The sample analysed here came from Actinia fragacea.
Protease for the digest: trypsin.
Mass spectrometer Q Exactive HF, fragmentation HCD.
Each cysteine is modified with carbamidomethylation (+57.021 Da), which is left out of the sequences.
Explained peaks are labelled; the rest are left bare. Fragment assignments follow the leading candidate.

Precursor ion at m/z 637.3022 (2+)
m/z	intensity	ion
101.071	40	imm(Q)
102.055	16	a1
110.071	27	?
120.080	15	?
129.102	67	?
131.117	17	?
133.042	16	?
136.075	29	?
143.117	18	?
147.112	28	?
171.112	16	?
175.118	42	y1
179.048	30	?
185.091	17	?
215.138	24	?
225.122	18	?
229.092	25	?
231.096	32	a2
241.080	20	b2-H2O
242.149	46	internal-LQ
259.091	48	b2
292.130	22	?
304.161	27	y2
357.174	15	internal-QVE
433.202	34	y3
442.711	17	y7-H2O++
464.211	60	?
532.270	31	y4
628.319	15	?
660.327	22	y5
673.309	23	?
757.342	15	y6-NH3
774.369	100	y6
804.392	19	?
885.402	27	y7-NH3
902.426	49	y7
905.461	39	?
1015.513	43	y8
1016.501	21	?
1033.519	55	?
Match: EELQNQVEER (0.99)
Monoisotopic mass: 1272.5946 Da
Precursor mass error: -3.7 ppm
Matched intensity: 51%
Bond coverage: 8 of 9
Source protein: Cilia- and flagella-associated protein 45 (LOC116301464, A0A6P8IHS9)
Residues: 136-145